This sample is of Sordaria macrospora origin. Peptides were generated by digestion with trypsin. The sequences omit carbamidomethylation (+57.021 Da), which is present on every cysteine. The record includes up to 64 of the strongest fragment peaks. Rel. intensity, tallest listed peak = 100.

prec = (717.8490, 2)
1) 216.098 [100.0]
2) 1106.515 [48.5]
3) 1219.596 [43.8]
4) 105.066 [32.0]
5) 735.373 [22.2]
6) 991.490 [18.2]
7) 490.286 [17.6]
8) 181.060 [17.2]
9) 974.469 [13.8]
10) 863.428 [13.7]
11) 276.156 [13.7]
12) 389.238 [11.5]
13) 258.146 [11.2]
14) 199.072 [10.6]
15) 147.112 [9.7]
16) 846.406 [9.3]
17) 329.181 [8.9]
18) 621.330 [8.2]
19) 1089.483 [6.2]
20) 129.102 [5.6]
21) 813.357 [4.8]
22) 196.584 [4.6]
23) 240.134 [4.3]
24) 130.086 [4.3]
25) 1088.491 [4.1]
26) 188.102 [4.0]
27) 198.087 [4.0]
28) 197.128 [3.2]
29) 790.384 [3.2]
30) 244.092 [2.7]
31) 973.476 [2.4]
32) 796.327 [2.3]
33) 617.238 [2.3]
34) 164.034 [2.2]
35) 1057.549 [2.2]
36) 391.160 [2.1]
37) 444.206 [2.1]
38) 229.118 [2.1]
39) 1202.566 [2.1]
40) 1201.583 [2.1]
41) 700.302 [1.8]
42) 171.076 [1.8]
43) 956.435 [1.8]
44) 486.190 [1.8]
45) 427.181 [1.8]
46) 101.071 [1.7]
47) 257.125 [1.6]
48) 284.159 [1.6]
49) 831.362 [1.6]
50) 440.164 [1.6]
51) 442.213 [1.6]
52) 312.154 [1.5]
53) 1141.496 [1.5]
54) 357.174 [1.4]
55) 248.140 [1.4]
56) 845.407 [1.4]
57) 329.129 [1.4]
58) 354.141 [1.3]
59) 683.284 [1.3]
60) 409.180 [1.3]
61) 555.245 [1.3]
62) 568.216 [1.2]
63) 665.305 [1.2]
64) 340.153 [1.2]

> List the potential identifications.
SQLDQQNMTIEK
Posterior probability: 99%

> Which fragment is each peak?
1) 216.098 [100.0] b2
2) 1106.515 [48.5] y9
3) 1219.596 [43.8] y10
4) 105.066 [32.0] ?
5) 735.373 [22.2] y6
6) 991.490 [18.2] y8
7) 490.286 [17.6] y4
8) 181.060 [17.2] ?
9) 974.469 [13.8] y8-NH3
10) 863.428 [13.7] y7
11) 276.156 [13.7] y2
12) 389.238 [11.5] y3
13) 258.146 [11.2] y2-H2O
14) 199.072 [10.6] b2-NH3
15) 147.112 [9.7] y1
16) 846.406 [9.3] y7-NH3
17) 329.181 [8.9] b3
18) 621.330 [8.2] y5
19) 1089.483 [6.2] y9-NH3
20) 129.102 [5.6] y1-H2O
21) 813.357 [4.8] ?
22) 196.584 [4.6] ?
23) 240.134 [4.3] ?
24) 130.086 [4.3] y1-NH3
25) 1088.491 [4.1] y9-H2O
26) 188.102 [4.0] a2
27) 198.087 [4.0] b2-H2O
28) 197.128 [3.2] ?
29) 790.384 [3.2] ?
30) 244.092 [2.7] internal DQ
31) 973.476 [2.4] y8-H2O
32) 796.327 [2.3] ?
33) 617.238 [2.3] ?
34) 164.034 [2.2] ?
35) 1057.549 [2.2] ?
36) 391.160 [2.1] ?
37) 444.206 [2.1] b4
38) 229.118 [2.1] internal LD
39) 1202.566 [2.1] y10-NH3
40) 1201.583 [2.1] y10-H2O
41) 700.302 [1.8] ?
42) 171.076 [1.8] ?
43) 956.435 [1.8] ?
44) 486.190 [1.8] internal DQQN
45) 427.181 [1.8] b4-NH3
46) 101.071 [1.7] imm. Q
47) 257.125 [1.6] internal QQ
48) 284.159 [1.6] ?
49) 831.362 [1.6] ?
50) 440.164 [1.6] ?
51) 442.213 [1.6] ?
52) 312.154 [1.5] b3-NH3
53) 1141.496 [1.5] ?
54) 357.174 [1.4] internal QLD
55) 248.140 [1.4] ?
56) 845.407 [1.4] y7-H2O
57) 329.129 [1.4] ?
58) 354.141 [1.3] ?
59) 683.284 [1.3] ?
60) 409.180 [1.3] ?
61) 555.245 [1.3] b5-NH3
62) 568.216 [1.2] ?
63) 665.305 [1.2] ?
64) 340.153 [1.2] ?

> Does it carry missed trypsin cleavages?
None were missed.

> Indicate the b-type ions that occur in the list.
b2, b3 and b4.

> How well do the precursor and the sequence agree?
By calculation the m/z is 717.8483, which means an error of +1.0 ppm.